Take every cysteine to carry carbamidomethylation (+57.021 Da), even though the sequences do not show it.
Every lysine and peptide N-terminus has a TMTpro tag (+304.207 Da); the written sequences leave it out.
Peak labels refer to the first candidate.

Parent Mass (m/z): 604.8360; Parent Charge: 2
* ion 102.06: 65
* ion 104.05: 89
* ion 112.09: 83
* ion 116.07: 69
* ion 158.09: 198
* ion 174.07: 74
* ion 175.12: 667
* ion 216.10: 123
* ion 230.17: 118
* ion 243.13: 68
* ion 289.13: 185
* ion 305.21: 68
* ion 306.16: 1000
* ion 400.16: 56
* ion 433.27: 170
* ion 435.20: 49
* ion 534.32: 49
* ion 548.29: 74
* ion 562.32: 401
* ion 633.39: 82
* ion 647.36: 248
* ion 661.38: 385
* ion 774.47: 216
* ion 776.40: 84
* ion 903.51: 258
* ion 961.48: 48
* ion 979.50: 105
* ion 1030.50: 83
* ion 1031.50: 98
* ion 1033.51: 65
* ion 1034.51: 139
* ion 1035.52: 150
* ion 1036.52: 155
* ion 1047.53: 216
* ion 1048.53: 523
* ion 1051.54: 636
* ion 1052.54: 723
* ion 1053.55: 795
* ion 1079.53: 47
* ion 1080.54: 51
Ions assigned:
102.06  E immonium
104.05  M immonium
112.09  R-NH3 immonium
158.09  y1-NH3
175.12  y1
243.13  int LE
289.13  y2-NH3
305.21  whole tag
306.16  y2
433.27  b1
435.20  y3
534.32  a2
548.29  y4
562.32  b2
633.39  a3
647.36  y5
661.38  b3
774.47  b4
776.40  y6
903.51  b5
Assignment: QEVLEMR (99%)
Molecular formula: C45[13C]7H90N12[15N]2O16S | Precursor error: +1.6 ppm

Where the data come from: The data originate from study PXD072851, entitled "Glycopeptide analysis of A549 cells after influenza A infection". Proteins were subjected to digestion with trypsin. Ions fragmented via HCD.